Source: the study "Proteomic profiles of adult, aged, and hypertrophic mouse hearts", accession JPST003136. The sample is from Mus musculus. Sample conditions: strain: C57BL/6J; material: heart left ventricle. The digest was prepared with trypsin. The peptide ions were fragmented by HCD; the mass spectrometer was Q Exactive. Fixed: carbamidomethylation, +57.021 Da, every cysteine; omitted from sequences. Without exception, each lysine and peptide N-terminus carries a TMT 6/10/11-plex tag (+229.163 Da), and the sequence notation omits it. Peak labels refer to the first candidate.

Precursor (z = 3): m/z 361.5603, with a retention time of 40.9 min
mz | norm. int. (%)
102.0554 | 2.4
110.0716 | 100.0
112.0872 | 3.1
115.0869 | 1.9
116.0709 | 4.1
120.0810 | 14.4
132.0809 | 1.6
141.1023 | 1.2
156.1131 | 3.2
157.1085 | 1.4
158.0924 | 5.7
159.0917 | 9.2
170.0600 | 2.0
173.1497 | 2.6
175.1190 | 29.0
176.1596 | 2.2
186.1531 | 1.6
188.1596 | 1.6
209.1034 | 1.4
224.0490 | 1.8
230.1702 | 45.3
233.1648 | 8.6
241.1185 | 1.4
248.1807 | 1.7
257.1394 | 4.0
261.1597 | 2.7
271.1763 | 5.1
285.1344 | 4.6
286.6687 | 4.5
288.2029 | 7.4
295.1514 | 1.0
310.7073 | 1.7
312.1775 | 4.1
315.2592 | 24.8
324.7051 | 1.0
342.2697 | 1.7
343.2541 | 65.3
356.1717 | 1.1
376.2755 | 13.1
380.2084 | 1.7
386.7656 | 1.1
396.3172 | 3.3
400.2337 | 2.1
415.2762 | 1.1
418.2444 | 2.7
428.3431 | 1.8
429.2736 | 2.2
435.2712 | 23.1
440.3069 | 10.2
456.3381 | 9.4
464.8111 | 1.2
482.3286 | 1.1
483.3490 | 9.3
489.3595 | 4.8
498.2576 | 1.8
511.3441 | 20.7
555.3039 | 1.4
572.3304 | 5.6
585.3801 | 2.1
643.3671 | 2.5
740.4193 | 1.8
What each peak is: 110.07 = Imm-H, 112.09 = Imm-R-NH3, 120.08 = Imm-F, 157.11 = y1-H2O, 158.09 = y1-NH3, 175.12 = y1, 209.10 = int AH, 230.17 = intact tag, 233.16 = int FL-CO, 257.14 = int HF-CO, 261.16 = int FL, 271.18 = y2-NH3, 285.13 = int HF, 286.67 = y4^2+, 288.20 = y2, 315.26 = a1, 324.71 = b4^2+, 343.25 = b1, 356.17 = int AHF, 418.24 = y3-NH3, 435.27 = y3, 440.31 = b2, 483.35 = a3, 511.34 = b3, 555.30 = y4-NH3, 572.33 = y4, 643.37 = y5, 740.42 = y6
Rank 1: LPAHFLR (0.99)
Modified residues: only the fixed ones
Molecular formula: C49[13C]4H84N13[15N]O10
Calculated monoisotopic mass: 1081.6599 Da
Backbone bonds with an ion: 6 of 6
Species: Mus musculus
Measured neutral mass: 1081.659 Da